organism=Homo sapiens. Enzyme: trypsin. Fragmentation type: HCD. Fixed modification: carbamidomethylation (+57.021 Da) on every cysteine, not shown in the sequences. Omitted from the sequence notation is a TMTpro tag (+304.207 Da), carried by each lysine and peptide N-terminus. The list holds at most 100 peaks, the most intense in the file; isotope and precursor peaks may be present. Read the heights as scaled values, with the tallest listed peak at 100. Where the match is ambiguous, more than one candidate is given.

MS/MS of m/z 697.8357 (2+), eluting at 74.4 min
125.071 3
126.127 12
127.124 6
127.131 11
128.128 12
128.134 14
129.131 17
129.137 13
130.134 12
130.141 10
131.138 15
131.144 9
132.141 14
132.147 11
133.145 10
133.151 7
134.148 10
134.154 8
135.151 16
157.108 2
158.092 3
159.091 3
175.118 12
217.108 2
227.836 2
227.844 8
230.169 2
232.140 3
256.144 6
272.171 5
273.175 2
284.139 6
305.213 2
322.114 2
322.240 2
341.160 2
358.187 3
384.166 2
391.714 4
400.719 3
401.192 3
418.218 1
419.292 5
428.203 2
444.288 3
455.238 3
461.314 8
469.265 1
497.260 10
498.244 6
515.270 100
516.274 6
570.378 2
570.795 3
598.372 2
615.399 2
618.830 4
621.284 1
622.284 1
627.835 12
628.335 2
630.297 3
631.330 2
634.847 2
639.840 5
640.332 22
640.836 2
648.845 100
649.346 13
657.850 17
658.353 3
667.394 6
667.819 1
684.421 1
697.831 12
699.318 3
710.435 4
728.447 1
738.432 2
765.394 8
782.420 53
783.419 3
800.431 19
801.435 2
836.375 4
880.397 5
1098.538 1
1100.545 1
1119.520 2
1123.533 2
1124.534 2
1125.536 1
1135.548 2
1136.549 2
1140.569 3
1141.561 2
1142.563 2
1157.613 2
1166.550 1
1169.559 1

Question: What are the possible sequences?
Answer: RHS(+79.97)DPWGR, probability 99%

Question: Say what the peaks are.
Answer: y1 (175.118) | y2 (232.140) | y3 (418.218) | y4 (515.270) | y5 (630.297) | b1 (461.314) | b2 (598.372) | b4 (880.397) | y1-H2O (157.108) | y1-NH3 (158.092) | y3-NH3 (401.192) | y4-H2O (497.260) | y4-NH3 (498.244) | y7-H3PO4 (836.375) | b3-H3PO4 (667.394) | b4-H3PO4 (782.420) | b4-H3PO4^2 (391.714) | a2 (570.378) | parent-H3PO4^2 (648.845) | parent^2 (697.831) | internal PW-CO (256.144) | internal PW (284.139) | internal PWG (341.160) | immonium W (159.091) | cleaved tag (305.213) | reporter (126.127) | reporter (127.124) | reporter (127.131) | reporter (128.128) | reporter (128.134) | reporter (129.131) | reporter (129.137) | reporter (130.134) | reporter (130.141) | reporter (131.138) | reporter (131.144) | reporter (132.141) | reporter (132.147) | reporter (133.145) | reporter (133.151) | reporter (134.148) | reporter (134.154) | reporter (135.151) | y4 13C (516.274) | parent-H3PO4^2 13C (649.346) | b4-H3PO4 13C (783.419)

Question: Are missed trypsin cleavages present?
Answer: missed=1; after R1.